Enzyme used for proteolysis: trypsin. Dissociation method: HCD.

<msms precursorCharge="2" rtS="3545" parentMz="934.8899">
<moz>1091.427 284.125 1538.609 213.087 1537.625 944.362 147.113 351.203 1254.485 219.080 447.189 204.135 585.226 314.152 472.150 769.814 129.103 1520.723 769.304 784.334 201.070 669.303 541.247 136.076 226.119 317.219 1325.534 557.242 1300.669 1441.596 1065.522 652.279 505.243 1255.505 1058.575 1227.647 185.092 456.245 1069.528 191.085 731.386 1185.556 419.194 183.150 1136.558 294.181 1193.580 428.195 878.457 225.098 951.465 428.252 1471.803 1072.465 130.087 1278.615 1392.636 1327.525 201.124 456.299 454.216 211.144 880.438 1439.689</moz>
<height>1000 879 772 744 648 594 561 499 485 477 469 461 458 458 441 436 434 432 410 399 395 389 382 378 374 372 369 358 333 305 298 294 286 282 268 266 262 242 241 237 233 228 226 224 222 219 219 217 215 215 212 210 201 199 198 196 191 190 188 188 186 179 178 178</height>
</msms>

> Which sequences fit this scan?
MSLPDAYFC[+57.0215]DQSC[+57.0215]FK (secure)

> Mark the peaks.
1091.427: y8 | 284.125: int PDA | 1537.625: y12 | 944.362: y7 | 147.113: y1 | 1254.485: y9 | 219.080: b2 | 447.189: int PDAY | 314.152: b3-H2O | 129.103: y1-H2O | 769.304: y12++ | 784.334: y6 | 201.070: b2-H2O | 669.303: y5 | 541.247: y4 | 136.076: immonium Y | 1325.534: y10 | 652.279: y5-NH3 | 191.085: a2 | 294.181: y2 | 130.087: y1-NH3 | 454.216: y3
Probably co-isolated: HTGPGVLSMANAGPNTNGSQFFLC[+57.0215]TVK [z=3] - 880.438: b9 | 1065.522: b11 | 1136.558: b12 | 1193.580: b13